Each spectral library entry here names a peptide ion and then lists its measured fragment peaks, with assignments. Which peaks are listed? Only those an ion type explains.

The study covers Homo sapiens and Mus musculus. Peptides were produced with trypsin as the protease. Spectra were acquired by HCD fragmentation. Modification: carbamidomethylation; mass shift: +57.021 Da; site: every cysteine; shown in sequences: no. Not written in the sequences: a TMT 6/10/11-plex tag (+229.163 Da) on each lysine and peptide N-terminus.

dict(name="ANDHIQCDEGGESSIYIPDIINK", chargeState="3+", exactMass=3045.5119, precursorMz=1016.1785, m_z=[110.07,136.07,185.09,213.09,230.17,245.08,326.17,334.17,376.27,390.71,415.25,454.74,490.32,530.28,534.75,592.27,603.40,639.34,656.79,667.33,685.30,713.81,716.48,752.42,769.33,769.81,778.33,778.84,780.42,812.84,821.85,831.52,856.36,865.36,908.47,928.56,1041.65,1204.71], RelativeIntensity=[100,73,48,211,468,45,195,92,315,61,74,151,479,442,84,265,230,56,230,544,142,181,226,73,79,54,273,291,370,151,108,80,302,90,247,1000,93,89], ion=["H immonium","Y immonium","PD-CO internal","PD internal","whole tag","DE internal","IPD internal","b_4²⁺","y_1","b_5²⁺","b_2","b_6²⁺","y_2","b_3","b_7²⁺","b_8²⁺","y_3","a_4","b_9²⁺","b_4","b_10²⁺","b_11²⁺","y_4","a_5","b_12-H2O²⁺","b_12-NH3²⁺","b_12²⁺","b_12²⁺ iso1","b_5","b_13-H2O²⁺","b_13²⁺","y_5","b_14-H2O²⁺","b_14²⁺","b_6","y_6","y_7","y_8"])
Conf.: secure, 99%

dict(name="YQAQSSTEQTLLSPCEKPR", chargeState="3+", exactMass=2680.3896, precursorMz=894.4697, m_z=[136.08,175.12,230.17,272.17,365.24,393.23,493.29,508.28,521.29,592.33,608.34,629.43,692.39,720.38,807.42,876.45,995.50,998.53,1015.55,1085.55,1102.58,1124.54,1215.66,1252.59,1328.76,1429.78], RelativeIntensity=[69,156,1000,153,145,236,71,118,357,266,63,96,81,280,252,84,86,130,408,101,398,198,318,117,92,95], ion=["Y immonium","y_1","whole tag","y_2","a_1","b_1","a_2","y_6²⁺","b_2","b_3","y_8²⁺","y_3","a_4","b_4","b_5","b_6-H2O","b_7","y_6-NH3","y_6","y_7-NH3","y_7","b_8","y_8","b_9","y_9","y_10"])
Conf.: secure, 99%